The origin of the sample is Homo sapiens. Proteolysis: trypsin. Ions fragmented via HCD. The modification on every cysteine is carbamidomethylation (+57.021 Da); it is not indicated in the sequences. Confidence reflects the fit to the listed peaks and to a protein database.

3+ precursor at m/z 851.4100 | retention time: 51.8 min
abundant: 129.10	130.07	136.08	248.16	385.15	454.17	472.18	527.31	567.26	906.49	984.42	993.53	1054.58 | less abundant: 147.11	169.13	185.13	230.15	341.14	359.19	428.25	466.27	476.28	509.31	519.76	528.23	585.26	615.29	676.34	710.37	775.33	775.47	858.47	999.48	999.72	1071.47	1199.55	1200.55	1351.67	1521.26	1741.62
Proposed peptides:
1) [Acetyl]-SWASLFHDSKPSSSSPVAYVETK, 0.90
Modifications: acetylation on the N-terminus
Calculated mass: 2551.2231 Da
Mass error: -5.8 ppm
Intensity explained: 38%
Backbone bonds with an ion: 7 of 22
Protein: Ubiquitin carboxyl-terminal hydrolase 10 (USP10, Q14694)
Protein positions: 341-363
Taxon: Homo sapiens
Ions assigned: {"y1 +K": 147.11, "y2 +T": 248.16, "y4 +VE": 476.28, "y6 +AY": 710.37, "y8 +PV": 906.49, "y9 +S": 993.53, "y13": 1351.67, "y13 2+": 676.34, "y1-H2O": 129.10, "y2-H2O": 230.15, "y3-H2O": 359.19, "b9-H2O 2+": 528.23, "imm. Y": 136.08}